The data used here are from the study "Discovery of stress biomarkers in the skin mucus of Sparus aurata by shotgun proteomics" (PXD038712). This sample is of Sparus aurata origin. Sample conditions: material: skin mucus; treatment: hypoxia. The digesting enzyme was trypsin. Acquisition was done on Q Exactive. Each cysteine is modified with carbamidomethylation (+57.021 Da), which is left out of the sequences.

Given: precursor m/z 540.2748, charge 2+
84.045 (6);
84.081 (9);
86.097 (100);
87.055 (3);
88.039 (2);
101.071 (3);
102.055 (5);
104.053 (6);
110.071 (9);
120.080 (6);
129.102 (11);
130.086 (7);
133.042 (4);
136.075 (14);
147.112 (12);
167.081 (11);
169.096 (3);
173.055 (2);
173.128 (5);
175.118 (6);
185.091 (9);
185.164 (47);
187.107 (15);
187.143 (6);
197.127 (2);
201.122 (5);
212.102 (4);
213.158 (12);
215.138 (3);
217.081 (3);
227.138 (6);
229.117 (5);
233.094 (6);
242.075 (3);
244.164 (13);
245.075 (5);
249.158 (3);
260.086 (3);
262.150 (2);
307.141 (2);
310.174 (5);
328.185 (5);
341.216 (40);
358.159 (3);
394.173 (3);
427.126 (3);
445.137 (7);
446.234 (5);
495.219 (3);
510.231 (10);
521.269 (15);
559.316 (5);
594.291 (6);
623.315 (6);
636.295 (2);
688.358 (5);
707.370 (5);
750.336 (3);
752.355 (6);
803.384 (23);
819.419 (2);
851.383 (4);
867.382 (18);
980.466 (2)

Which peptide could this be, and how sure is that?
VLDELTM[+15.9949]SR - almost certain

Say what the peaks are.
imm E-H2O at 84.045 | imm L/I at 86.097 | imm D at 88.039 | imm E at 102.055 | imm M at 104.053 | y1 at 175.118 | a2 at 185.164 | b2 at 213.158 | y2 at 262.150 | b3-H2O at 310.174 | b3 at 328.185 | LDE internal at 358.159 | y4-CH4SO at 446.234 | y4 at 510.231 | y5-CH4SO at 559.316 | y5 at 623.315 | y6-CH4SO at 688.358 | y6 at 752.355 | y7-CH4SO at 803.384 | y7 at 867.382 | y8 at 980.466

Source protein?
Keratin, type I cytoskeletal 13-like (LOC115575999, A0A671WEC4), residues 208 to 216.

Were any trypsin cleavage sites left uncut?
None present.

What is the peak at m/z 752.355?
The m/z 752.355 peak is y6, meaning the last 6 residues (ELTMSR), charge 1+.

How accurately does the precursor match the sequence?
By calculation the m/z is 540.2737, which means an error of +2.0 ppm.